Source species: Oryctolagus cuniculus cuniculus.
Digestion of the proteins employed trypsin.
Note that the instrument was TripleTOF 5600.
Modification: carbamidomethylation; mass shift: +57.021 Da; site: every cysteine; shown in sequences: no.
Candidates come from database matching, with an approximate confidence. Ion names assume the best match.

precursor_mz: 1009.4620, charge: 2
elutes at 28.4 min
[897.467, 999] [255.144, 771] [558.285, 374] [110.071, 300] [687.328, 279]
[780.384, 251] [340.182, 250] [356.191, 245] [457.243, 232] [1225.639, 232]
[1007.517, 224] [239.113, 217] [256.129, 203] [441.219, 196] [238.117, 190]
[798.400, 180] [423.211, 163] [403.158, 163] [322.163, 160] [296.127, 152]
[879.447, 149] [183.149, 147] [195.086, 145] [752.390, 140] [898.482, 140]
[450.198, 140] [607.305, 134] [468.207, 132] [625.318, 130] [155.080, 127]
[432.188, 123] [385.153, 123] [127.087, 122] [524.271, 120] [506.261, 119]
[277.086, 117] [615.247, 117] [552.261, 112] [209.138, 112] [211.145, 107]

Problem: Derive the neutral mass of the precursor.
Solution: 2016.909 Da, where the mass equals 2 times (m/z − 1.00728).

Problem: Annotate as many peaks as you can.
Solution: 110.07 = imm. H, 127.09 = a_2, 155.08 = b_2, 183.15 = PI-CO internal, 211.15 = PI internal, 238.12 = b_3-H2O, 239.11 = TH internal, 255.14 = y_2, 256.13 = b_3, 277.09 = M[Oxidation]E internal, 356.19 = y_3, 385.15 = b_4-H2O, 403.16 = b_4, 457.24 = y_4, 468.21 = b_5-CH4SO, 558.29 = y_5, 687.33 = y_6, 879.45 = y_8-H2O, 897.47 = y_8, 1007.52 = y_9-H2O, 1225.64 = y_11

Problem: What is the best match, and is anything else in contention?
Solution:
* GPTM[Oxidation]EM[Oxidation]NSIQPIETTTHV	almost certain, 99%